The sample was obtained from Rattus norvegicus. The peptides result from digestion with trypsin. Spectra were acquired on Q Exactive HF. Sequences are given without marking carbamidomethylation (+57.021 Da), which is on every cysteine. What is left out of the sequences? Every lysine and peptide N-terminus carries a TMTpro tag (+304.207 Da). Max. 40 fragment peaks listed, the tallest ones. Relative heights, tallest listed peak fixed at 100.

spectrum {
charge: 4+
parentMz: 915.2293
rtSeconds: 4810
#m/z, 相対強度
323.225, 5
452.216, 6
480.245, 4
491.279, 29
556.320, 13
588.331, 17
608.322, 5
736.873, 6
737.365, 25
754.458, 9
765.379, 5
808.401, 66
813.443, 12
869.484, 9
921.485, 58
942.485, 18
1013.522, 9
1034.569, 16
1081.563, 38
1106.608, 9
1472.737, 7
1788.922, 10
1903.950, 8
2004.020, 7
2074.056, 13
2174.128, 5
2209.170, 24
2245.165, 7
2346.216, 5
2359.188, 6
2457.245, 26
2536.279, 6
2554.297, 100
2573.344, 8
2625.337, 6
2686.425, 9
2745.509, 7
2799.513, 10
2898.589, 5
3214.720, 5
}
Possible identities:
* SSEEALIAPPDAVAVDCKDPDDVVPVGQR, probability 90%
Error: +0.8 ppm | Bonds covered: 13 of 28 | Organism: Rattus norvegicus | Observed mass: 3656.888 Da | Order taken from the database: S1-E3, A8-P10, D11-V13, A14-V15, C17-D19, P20-D21, P25-R29
Fragment matches: 480.245 -> PPDAV internal | 556.320 -> y5 | 608.322 -> b3 | 737.365 -> b4 | 754.458 -> y7 | 808.401 -> b5 | 869.484 -> y8 | 921.485 -> b6 | 1034.569 -> b7 | 1081.563 -> y10 | 1788.922 -> y13 | 1903.950 -> y14 | 2074.056 -> y16 | 2359.188 -> y19 | 2536.279 -> y21-NH3